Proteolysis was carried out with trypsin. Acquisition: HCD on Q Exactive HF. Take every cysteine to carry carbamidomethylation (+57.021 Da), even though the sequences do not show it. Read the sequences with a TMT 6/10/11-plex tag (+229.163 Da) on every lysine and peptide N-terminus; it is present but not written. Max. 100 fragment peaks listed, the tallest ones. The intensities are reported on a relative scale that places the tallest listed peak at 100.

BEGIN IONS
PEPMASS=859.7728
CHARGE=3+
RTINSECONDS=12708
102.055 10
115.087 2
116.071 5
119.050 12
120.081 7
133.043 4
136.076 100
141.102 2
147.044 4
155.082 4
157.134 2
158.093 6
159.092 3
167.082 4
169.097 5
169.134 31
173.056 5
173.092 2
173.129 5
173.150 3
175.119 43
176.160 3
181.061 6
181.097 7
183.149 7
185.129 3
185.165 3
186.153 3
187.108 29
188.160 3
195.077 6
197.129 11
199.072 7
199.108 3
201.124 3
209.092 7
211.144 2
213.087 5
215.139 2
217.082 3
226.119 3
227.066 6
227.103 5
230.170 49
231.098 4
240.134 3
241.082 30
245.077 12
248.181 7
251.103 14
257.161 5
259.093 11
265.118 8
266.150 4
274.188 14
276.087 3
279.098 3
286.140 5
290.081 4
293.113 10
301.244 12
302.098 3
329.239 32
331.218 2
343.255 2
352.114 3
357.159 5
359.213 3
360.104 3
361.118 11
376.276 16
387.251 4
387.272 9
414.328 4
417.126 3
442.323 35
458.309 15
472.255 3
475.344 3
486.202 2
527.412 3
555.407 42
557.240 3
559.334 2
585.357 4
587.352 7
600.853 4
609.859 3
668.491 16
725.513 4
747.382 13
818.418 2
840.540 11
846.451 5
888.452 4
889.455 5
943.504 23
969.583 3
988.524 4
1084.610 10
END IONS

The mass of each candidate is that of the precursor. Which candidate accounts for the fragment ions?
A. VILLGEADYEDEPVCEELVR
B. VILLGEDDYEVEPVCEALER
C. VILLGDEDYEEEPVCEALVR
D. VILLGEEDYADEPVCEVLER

Answer: C, VILLGDEDYEEEPVCEALVR. Compare the matched b and y ions: 8 for A, 8 for B, 17 for C and 6 for D.

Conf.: high
Peak labels: {"175.119": "y1", "274.188": "y2", "387.272": "y3", "458.309": "y4", "587.352": "y5", "747.382": "y6", "846.451": "y7", "943.504": "y8", "472.255": "y8++", "329.239": "b1", "442.323": "b2", "555.407": "b3", "668.491": "b4", "725.513": "b5", "840.540": "b6", "969.583": "b7", "1084.610": "b8", "158.093": "y1-NH3", "257.161": "y2-NH3", "301.244": "a1", "414.328": "a2", "527.412": "a3", "157.134": "internal-AL-CO", "169.134": "internal-PV-CO", "173.056": "internal-GD", "185.129": "internal-AL", "197.129": "internal-PV", "199.108": "internal-EP-CO", "209.092": "internal-EP-H2O", "217.082": "internal-DE-CO", "227.066": "internal-DE-H2O", "227.103": "internal-EP", "231.098": "internal-EE-CO", "241.082": "internal-EE-H2O", "245.077": "internal-DE", "251.103": "internal-DY-CO", "259.093": "internal-EE", "265.118": "internal-YE-CO", "279.098": "internal-DY", "286.140": "internal-LGD", "290.081": "internal-CE", "293.113": "internal-YE", "302.098": "internal-GDE", "357.159": "internal-PVC", "360.104": "internal-DED", "361.118": "internal-CEA", "417.126": "internal-GDED", "486.202": "internal-EPVC", "557.240": "internal-PVCEA", "102.055": "imm. E", "133.043": "imm. C(cam)", "136.076": "imm. Y", "230.170": "cleaved tag"}